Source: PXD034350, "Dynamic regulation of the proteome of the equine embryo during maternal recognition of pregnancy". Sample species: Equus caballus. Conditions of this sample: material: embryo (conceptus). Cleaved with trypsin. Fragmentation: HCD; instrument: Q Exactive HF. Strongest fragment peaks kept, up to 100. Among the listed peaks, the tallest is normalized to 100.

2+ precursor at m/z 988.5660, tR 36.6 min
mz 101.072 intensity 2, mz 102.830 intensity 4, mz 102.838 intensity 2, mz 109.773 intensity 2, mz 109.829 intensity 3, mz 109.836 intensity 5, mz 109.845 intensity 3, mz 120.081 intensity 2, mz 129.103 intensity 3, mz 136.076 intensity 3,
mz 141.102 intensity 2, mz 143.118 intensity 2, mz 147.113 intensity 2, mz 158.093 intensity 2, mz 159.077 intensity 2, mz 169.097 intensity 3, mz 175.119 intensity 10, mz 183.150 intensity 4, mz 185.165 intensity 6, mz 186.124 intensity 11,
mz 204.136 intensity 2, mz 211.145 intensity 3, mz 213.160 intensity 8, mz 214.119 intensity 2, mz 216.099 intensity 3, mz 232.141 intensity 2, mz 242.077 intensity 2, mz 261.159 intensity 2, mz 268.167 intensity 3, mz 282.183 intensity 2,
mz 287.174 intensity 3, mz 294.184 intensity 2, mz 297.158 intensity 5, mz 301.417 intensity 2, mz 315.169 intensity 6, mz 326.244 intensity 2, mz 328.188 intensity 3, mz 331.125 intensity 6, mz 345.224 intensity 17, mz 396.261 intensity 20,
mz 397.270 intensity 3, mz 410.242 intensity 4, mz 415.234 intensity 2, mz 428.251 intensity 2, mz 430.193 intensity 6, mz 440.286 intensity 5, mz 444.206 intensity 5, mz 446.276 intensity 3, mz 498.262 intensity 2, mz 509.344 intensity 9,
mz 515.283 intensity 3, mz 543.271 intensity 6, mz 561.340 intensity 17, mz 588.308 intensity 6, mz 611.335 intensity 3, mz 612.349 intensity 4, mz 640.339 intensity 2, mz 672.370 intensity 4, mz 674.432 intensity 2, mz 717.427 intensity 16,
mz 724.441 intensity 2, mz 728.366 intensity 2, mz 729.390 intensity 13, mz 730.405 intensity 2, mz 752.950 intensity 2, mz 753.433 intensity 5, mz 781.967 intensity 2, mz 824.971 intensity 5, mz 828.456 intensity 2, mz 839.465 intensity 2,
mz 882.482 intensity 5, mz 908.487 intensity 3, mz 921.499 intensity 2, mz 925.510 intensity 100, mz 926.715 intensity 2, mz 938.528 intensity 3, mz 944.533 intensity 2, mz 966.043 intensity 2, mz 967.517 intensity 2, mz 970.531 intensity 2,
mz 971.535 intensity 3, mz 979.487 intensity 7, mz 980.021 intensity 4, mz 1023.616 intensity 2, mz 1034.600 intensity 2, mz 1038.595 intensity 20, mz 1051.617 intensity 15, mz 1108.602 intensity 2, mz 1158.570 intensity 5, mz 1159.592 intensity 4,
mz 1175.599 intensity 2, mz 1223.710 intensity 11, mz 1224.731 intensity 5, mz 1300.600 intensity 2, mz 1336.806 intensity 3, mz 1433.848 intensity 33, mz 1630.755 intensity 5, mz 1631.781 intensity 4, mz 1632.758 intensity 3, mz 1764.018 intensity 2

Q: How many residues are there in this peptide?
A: 19 amino acid residues.

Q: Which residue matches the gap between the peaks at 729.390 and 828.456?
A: The peaks are 99.066 apart, matching valine (V) with residue mass 99.068.

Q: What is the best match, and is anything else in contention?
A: VLDSGAPIK(+57.02)IPVGPETLGR
Conf.: probable, 90%

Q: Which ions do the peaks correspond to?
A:
ion	m/z
AP-CO internal	141.10
y1-NH3	158.09
AP internal	169.10
y1	175.12
PI-CO internal	183.15
a2	185.17
PI internal	211.15
b2	213.16
SGA internal	216.10
y2	232.14
API internal	282.18
b3	328.19
DSGA internal	331.13
y3	345.22
PIK(+57.02) internal	396.26
y4	446.28
PIK(+57.02)I internal	509.34
a6	515.28
b6	543.27
y6	672.37
y13++	717.43
y7	729.39
y14++	752.95
y16++	824.97
y8	828.46
y17++	882.48
y9-NH3	908.49
b9-NH3	921.50
y9	925.51
b9	938.53
a10	1023.62
b10-NH3	1034.60
y10	1038.60
b10	1051.62
y11	1223.71
y12	1336.81
y13	1433.85

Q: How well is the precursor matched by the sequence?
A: The computed m/z is 988.5624; the error is therefore +3.7 ppm.